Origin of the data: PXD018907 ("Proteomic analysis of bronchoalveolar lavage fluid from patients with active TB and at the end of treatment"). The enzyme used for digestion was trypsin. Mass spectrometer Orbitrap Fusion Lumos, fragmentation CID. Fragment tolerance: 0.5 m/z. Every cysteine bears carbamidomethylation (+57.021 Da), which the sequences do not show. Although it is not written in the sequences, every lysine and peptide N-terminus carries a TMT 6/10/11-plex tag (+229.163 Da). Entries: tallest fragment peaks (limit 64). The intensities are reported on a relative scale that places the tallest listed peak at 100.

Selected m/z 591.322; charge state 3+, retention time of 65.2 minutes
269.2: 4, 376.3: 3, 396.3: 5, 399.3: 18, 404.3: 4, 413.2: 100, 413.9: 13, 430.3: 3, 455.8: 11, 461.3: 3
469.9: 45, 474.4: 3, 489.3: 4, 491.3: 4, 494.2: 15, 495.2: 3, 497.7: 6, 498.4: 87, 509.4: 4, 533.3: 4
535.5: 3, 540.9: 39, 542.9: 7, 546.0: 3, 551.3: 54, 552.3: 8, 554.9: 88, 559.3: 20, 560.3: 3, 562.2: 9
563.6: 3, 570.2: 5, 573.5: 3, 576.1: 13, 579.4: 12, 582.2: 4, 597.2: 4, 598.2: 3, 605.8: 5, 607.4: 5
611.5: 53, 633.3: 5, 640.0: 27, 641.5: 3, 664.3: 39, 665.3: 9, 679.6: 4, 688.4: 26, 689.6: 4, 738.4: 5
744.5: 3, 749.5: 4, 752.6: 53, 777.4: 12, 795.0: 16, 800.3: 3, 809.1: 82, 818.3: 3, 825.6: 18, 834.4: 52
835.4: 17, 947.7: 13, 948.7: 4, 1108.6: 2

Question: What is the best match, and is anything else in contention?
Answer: AEEEHLGILGPQLH [99%]

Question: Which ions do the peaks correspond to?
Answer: 269.2 [y2+]; 413.2 [b5++]; 430.3 [b2+]; 469.9 [b6++]; 474.4 [y9++]; 489.3 [b7-H2O++]; 494.2 [y4+]; 495.2 [y4+ isotope]; 498.4 [b7++]; 533.3 [y5-H2O+]; 542.9 [y10++]; 551.3 [y5+]; 552.3 [y5+ isotope]; 554.9 [b8++]; 559.3 [b3+]; 560.3 [b3+ isotope]; 607.4 [y11++]; 611.5 [b9++]; 640.0 [b10++]; 664.3 [y6+]; 665.3 [y6+ isotope]; 688.4 [b4+]; 752.6 [b12++]; 777.4 [y7+]; 809.1 [b13++]; 834.4 [y8+]; 835.4 [y8+ isotope]; 947.7 [y9+]; 948.7 [y9+ isotope]; 1108.6 [b8+]

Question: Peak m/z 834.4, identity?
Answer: The ion y8+ gives the peak at m/z 834.4; it corresponds to the last 8 residues (GILGPQLH), charge 1+.

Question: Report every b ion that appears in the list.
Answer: b2, b3, b4, b5, b6, b7, b8, b9, b10, b12 and b13.

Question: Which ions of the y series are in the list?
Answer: y2, y4, y5, y6, y7, y8, y9, y10 and y11.

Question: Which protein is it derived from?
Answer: Ceruloplasmin (CP, P00450), residues 800 to 813.